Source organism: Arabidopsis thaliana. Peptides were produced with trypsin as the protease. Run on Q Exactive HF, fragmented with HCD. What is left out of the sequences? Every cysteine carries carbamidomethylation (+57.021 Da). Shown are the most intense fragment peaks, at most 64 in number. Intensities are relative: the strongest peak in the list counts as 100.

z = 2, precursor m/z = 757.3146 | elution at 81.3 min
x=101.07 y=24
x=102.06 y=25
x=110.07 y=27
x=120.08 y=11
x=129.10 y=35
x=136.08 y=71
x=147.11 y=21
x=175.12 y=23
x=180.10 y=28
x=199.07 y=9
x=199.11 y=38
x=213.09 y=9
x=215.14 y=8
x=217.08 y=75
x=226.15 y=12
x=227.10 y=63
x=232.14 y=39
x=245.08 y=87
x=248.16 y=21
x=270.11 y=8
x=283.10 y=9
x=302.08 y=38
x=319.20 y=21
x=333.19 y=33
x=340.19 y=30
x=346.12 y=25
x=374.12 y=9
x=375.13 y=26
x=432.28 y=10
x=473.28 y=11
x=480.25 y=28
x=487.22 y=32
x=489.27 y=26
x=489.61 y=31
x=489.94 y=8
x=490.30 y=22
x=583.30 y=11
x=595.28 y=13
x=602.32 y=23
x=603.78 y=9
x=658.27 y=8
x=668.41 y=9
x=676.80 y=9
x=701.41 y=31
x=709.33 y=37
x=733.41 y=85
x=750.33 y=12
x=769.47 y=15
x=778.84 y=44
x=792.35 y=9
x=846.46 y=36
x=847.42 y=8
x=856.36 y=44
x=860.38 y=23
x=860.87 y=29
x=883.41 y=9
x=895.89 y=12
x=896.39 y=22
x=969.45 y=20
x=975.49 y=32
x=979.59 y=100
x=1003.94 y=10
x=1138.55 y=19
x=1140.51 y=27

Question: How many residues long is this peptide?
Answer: The peptide is 13 residues long.

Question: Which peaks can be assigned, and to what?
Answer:
ion	m/z
y1	175.12
y2	232.14
y3	333.19
y4	480.25
y5	595.28
y6	709.33
y7	856.36
y8	969.45
y10	1140.51
b2	245.08
b3	374.12
b6	658.27
a2	217.08
a3	346.12
imm(E)	102.06
imm(F)	120.08

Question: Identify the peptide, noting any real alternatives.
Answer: DEEGNLM[Oxidation]NDFTGR
Match probability: 99%
Further peaks fit a co-eluting peptide: MDQYELMEQIGR (2+, m/z 756.85): b3 375.13, y4 473.28, y5 602.32, y8 975.49, y9 1138.55